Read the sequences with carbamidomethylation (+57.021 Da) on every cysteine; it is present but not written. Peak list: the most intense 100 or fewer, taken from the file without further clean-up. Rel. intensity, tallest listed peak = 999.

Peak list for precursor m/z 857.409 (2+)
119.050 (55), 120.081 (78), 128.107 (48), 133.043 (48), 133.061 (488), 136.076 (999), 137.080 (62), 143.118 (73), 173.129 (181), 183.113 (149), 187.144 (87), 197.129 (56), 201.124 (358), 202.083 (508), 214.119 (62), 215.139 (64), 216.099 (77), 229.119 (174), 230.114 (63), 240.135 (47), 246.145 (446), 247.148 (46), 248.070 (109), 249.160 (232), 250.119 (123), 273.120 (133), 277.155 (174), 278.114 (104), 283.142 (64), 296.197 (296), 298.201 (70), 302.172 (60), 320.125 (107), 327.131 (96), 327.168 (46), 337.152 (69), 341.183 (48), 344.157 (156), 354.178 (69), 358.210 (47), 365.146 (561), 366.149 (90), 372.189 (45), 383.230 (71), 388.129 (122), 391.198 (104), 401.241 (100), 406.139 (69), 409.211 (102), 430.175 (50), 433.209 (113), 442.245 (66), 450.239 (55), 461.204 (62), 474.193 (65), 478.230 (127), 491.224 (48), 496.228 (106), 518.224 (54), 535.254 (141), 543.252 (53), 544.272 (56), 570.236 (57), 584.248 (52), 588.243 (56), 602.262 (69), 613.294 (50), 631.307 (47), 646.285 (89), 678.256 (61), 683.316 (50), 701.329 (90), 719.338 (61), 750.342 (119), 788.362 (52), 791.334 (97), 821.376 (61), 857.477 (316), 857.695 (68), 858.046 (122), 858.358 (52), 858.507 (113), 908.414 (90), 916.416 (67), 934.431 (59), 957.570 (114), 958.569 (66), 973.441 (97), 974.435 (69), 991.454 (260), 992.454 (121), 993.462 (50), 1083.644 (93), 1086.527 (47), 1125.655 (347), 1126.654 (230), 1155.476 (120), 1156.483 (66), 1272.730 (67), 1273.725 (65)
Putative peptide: VTISCSASQGISNYLN (99%)
Modifications: only the fixed ones
Calculated monoisotopic mass: 1712.8039 Da
Matched intensity: 48%
Bonds covered: 8 of 15
Measured neutral mass: 1712.803 Da
Residues whose order the peaks leave open: V1-T2, I3-S4, C5-A7, S8-Q9, I11-N13
Assignments:
- y1, 133.061
- y2, 246.145
- y3, 409.211
- b2, 201.124
- b4, 401.241
- b7, 719.338
- b9, 934.431
- b10, 991.454
- y2-NH3, 229.119
- y3-H2O, 391.198
- b2-H2O, 183.113
- b3-H2O, 296.197
- b4-H2O, 383.230
- b7-H2O, 701.329
- b8-H2O, 788.362
- b9-H2O, 916.416
- b10-H2O, 973.441
- b11-H2O, 1086.527
- a2, 173.129
- internal-SQG, 273.120
- internal-TIS, 302.172
- internal-ASQG, 344.157
- internal-SNY, 365.146
- internal-GISN, 372.189
- internal-SCSA, 406.139
- internal-ISNY, 478.230
- imm C(cam), 133.043
- imm Y, 136.076
- imm Y iso1, 137.080
- y2 iso1, 247.148
- internal-SNY iso1, 366.149
- b10 iso1, 992.454
- b10 iso2, 993.462

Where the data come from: Protein cleavage by trypsin. These are HCD spectra acquired on Q Exactive HF.